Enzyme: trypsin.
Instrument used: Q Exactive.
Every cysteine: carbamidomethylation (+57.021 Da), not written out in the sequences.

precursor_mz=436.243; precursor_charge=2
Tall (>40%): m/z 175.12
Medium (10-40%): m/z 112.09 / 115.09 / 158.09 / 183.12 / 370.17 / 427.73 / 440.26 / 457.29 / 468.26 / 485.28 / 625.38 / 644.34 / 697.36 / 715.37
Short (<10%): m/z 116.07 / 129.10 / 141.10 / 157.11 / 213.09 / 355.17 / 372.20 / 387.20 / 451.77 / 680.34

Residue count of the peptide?
Residues: 8.

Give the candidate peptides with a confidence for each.
* RASGIPDR, almost certain

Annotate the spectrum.
112.09: imm. R-NH3
157.11: y1-H2O+
158.09: y1-NH3+
175.12: y1+
213.09: int PD
355.17: b4-NH3+
370.17: y3-NH3+
372.20: b4+
387.20: y3+
427.73: p-NH3++
457.29: a5+
468.26: b5-NH3+
485.28: b5+
644.34: y6+
680.34: b7-NH3+
697.36: b7+
715.37: y7+

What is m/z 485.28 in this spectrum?
m/z 485.28 is labelled b5+, which refers to the first 5 residues (RASGI), charge 1+.

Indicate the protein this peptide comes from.
Ig-like domain-containing protein (F6Z4A7), residues 136 to 143; the same sequence is also encoded elsewhere (other genes: 5).

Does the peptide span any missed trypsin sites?
The number of missed sites is 1: after R1.

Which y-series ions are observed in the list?
y1, y3, y6 and y7.